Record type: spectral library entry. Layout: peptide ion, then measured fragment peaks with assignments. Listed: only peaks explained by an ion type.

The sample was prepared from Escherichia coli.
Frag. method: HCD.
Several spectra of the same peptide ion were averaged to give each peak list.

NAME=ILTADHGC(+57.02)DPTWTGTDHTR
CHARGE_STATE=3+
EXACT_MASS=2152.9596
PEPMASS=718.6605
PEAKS
[175.119 7] <y(1)>
[199.181 47] <a(2)>
[227.175 24] <b(2)>
[276.166 6] <y(2)>
[343.664 10] <y(6) 2+>
[385.184 6] <y(7)-H2O 2+>
[394.188 16] <y(7) 2+>
[413.225 30] <y(3)>
[478.716 14] <y(8)-NH3 2+>
[487.228 13] <y(8) 2+>
[528.252 10] <y(4)>
[577.273 7] <y(10)-H2O 2+>
[582.260 6] <b(11)-H2O 2+>
[586.278 16] <y(10) 2+>
[629.299 15] <y(5)>
[669.301 9] <y(6)-NH3>
[675.300 8] <b(12)-H2O 2+>
[686.321 89] <y(6)>
[712.657 8] <p-H2O 3+>
[769.356 9] <y(7)-H2O>
[787.369 100] <y(7)>
[820.845 10] <y(14) 2+>
[868.397 6] <b(8)>
[878.363 6] <y(15) 2+>
[955.898 10] <y(17)-NH3 2+>
[964.403 35] <y(17) 2+>
[973.449 44] <y(8)>
[983.424 51] <b(9)>
[1020.946 10] <y(18) 2+>
[1074.496 10] <y(9)>
[1153.535 6] <y(10)-H2O>
[1163.515 35] <b(11)-H2O>
[1171.550 18] <y(10)>
[1181.525 26] <b(11)>
END
Certainty: confident, 99%

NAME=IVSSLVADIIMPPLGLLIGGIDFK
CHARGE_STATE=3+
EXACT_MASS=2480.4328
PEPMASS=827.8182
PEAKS
[183.150 26] <int PL-CO>
[185.165 35] <a(2)>
[211.145 17] <int PL>
[213.160 25] <b(2)>
[294.182 58] <y(2)>
[308.198 18] <int PPL>
[342.180 24] <int IMP>
[365.219 29] <int PPLG>
[409.207 18] <y(3)>
[455.267 36] <int IIMP>
[478.303 20] <int PPLGL>
[500.311 18] <b(5)>
[579.315 18] <y(5)>
[591.388 21] <int PPLGLL>
[599.377 18] <b(6)>
[636.336 63] <y(6)>
[749.422 49] <y(7)>
[785.442 49] <b(8)>
[862.506 33] <y(8)>
[880.514 16] <b(9)-H2O>
[898.528 37] <b(9)>
[1011.608 18] <b(10)>
[1032.613 37] <y(10)>
[1145.694 14] <y(11)>
[1242.750 44] <y(12)>
[1339.803 100] <y(13)>
END
Certainty: confident, 99%

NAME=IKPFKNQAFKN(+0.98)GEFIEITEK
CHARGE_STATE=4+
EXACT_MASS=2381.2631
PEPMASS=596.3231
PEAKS
[215.139 22] <int IT>
[217.134 72] <int PF-CO>
[242.186 39] <b(2)>
[243.108 19] <int NQ>
[245.128 31] <int PF>
[258.145 27] <y(2)-H2O>
[276.155 18] <y(2)>
[377.203 70] <y(3)>
[462.231 23] <int AFKN(+0.98)>
[490.287 55] <y(4)>
[601.319 22] <y(5)-H2O>
[619.330 100] <y(5)>
[686.363 21] <int PFKNQA>
[714.368 84] <y(18) 3+>
[732.414 44] <y(6)>
[825.938 18] <b(14) 2+>
[879.482 30] <y(7)>
[884.941 24] <y(15) 2+>
[948.988 35] <y(16) 2+>
[1022.524 27] <y(17) 2+>
[1065.546 49] <y(9)>
[1180.573 69] <y(10)>
END
Certainty: fairly confident, 95%